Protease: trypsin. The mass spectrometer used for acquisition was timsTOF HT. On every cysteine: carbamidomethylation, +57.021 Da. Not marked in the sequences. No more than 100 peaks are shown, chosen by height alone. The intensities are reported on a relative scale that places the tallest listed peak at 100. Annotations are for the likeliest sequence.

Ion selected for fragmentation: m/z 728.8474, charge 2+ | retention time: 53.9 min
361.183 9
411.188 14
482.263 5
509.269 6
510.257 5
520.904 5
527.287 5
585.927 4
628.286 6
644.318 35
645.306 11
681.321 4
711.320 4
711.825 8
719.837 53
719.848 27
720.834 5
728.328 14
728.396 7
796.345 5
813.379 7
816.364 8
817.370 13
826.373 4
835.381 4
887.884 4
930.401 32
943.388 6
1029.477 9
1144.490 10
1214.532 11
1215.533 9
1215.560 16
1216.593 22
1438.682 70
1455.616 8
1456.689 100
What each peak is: y3 +EGR at 361.18, y5 +PW at 644.32, y7 +GD at 816.36, y8 +N at 930.40, y9 +V at 1029.48, y10 +D at 1144.49, y11 +A at 1215.56, b5 at 527.29, b8 +NGD at 813.38, b4-NH3 at 411.19, b5-H2O at 509.27, b5-NH3 at 510.26, b7-NH3 at 681.32, b8-NH3 at 796.35, parent-H2O²⁺ at 719.84, parent at 1456.69
Leading candidate: QLADVNGDPWEGR (firm, 99%)
Explained intensity: 56%
Bond coverage: 7 of 12
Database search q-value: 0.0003
Observed mass: 1455.680 Da
Stretches of unproven order: Q1-L2, G7-D8, P9-W10, E11-R13